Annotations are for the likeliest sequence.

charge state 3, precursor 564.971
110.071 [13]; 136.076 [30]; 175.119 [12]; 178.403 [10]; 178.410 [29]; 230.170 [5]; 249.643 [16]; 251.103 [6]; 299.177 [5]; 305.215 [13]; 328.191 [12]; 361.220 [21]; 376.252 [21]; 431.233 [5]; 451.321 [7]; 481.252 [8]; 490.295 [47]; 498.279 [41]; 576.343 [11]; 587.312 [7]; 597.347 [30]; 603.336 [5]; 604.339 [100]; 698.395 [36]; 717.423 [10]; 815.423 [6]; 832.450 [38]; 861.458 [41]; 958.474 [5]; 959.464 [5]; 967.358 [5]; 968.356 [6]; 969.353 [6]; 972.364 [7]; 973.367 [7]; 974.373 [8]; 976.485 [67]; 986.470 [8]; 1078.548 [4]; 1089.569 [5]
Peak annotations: {"110.071": "Imm-H", "136.076": "Imm-Y", "175.119": "y1", "249.643": "y4++", "299.177": "y5++", "305.215": "cleaved tag", "361.220": "y3", "376.252": "b1", "431.233": "y7++", "481.252": "y4-NH3", "490.295": "b2", "498.279": "y4", "576.343": "a3", "587.312": "b3-NH3", "597.347": "y5", "604.339": "b3", "698.395": "y6", "717.423": "b4", "815.423": "b5-NH3", "832.450": "b5", "861.458": "y7", "958.474": "y8-H2O", "959.464": "y8-NH3", "976.485": "y8", "1078.548": "b7-H2O", "1089.569": "y9"}
ID: [TMTpro]-ANNIDYTVHSVR
Est. probability: 99%
Other candidates: nothing close
Calculated mass: 1691.8916 Da
Bond coverage: 10 of 11
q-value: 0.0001
Residues whose order the peaks leave open: S10-V11

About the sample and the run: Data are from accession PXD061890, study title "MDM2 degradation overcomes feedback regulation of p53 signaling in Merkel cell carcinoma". Origin (species): Homo sapiens. Proteins were subjected to digestion with trypsin. The peptide ions were fragmented by HCD; the mass spectrometer was Orbitrap Fusion Lumos.